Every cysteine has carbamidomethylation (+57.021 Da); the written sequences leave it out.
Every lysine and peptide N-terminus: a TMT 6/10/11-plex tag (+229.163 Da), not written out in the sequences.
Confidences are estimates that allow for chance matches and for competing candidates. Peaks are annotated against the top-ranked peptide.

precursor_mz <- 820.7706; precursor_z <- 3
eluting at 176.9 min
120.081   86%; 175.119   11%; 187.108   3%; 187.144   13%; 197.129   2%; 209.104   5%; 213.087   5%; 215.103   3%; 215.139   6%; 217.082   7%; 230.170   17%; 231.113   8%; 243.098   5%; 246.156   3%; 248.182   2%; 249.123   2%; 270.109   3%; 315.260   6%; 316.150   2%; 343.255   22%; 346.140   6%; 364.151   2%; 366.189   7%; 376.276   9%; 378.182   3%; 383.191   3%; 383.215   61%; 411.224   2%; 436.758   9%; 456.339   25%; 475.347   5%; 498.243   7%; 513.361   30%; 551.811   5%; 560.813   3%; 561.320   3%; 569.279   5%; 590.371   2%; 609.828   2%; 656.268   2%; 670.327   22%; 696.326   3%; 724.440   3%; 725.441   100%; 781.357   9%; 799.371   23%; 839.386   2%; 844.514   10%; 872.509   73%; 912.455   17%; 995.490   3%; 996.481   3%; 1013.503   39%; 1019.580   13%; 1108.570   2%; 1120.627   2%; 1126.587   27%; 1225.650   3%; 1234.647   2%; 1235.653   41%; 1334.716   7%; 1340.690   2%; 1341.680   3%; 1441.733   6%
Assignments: 175.119 [y1] | 246.156 [y2] | 383.215 [y3] | 498.243 [y4] | 569.279 [y5] | 670.327 [y6] | 799.371 [y7] | 912.455 [y8] | 1013.503 [y9] | 1126.587 [y10] | 1225.650 [y11] | 1340.690 [y12] | 1441.733 [y13] | 343.255 [b1] | 456.339 [b2] | 513.361 [b3] | 725.441 [b5] | 872.509 [b6] | 1019.580 [b7] | 1120.627 [b8] | 1235.653 [b9] | 1334.716 [b10] | 366.189 [y3-NH3] | 781.357 [y7-H2O] | 995.490 [y9-H2O] | 996.481 [y9-NH3] | 1108.570 [y10-H2O] | 315.260 [a1] | 844.514 [a6] | 187.108 [internal DV-CO] | 187.144 [internal IT-CO] | 197.129 [internal IT-H2O] | 209.104 [internal HA] | 213.087 [internal PD] | 215.103 [internal DV] | 215.139 [internal IT] | 217.082 [internal TD] | 231.113 [internal FT-H2O] | 249.123 [internal FT] | 270.109 [internal GPD] | 316.150 [internal TDV] | 346.140 [internal FTD-H2O] | 364.151 [internal FTD] | 383.191 [internal LGPD] | 120.081 [immonium F] | 230.170 [intact tag]
Plausible peptides:
1) LLGPDFFTDVITIETADHAR - high
Modified residues: only the fixed ones
Chemical formula: C109[13C]4H175N26[15N]O34
Calculated mass: 2459.2899 Da
Cleavages seen: 18 of 19
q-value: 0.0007
From protein: Major vault protein (MVP, Q14764)
Order not shown by the fragments: P4-D5

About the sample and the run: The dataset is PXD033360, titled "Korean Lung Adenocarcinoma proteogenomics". Organism: Homo sapiens. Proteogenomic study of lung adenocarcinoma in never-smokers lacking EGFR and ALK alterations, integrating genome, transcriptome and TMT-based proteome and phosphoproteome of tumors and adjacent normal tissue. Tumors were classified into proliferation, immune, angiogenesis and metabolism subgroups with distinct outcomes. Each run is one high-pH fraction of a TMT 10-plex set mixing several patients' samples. Sample conditions: material: lung tissue; clinical group: never-smoker lung adenocarcinoma without EGFR or ALK alteration; extract: tryptic peptides, high-pH reversed-phase fraction, global proteome; fraction: 5. Proteins were subjected to digestion with trypsin. Fragmentation: HCD; instrument: Q Exactive.